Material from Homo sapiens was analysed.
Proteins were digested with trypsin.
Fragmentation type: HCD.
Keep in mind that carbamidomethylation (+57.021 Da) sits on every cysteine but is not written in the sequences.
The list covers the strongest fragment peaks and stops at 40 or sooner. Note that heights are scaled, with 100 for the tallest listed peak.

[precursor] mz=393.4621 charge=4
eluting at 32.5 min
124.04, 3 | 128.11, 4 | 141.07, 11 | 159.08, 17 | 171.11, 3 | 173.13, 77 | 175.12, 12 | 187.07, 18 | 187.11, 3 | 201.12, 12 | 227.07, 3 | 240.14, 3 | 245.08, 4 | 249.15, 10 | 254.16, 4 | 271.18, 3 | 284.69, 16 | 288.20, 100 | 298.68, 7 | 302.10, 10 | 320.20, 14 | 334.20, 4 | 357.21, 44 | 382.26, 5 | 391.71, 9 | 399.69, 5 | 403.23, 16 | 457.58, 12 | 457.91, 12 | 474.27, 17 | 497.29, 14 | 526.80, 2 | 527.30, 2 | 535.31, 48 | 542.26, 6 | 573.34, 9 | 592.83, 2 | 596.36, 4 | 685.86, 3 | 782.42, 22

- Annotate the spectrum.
  175.12: y1 | 288.20: y2 | 403.23: y3 | 474.27: y4 | 573.34: y5 | 535.31: y9(2+) | 357.21: y9(3+) | 592.83: y10(2+) | 685.86: y12(2+) | 457.58: y12(3+) | 201.12: b2 | 271.18: y2-NH3 | 526.80: y9-NH3(2+) | 173.13: a2 | 159.08: int(GE-CO) | 171.11: int(LG) | 187.07: int(GE) | 227.07: int(ED-H2O) | 245.08: int(ED) | 254.16: int(PR) | 302.10: int(GED) | 382.26: int(PRK) | 497.29: int(DPRK) | 596.36: int(PRKDV) | 457.91: y12(3+) 13C | 527.30: y9-NH3(2+) 13C

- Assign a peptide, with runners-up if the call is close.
  SLGEDPRKDVADIR (confidence 0.99)

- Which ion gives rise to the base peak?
  The signal at m/z 288.20 corresponds to y2, namely the last 2 residues (IR), charge 1+.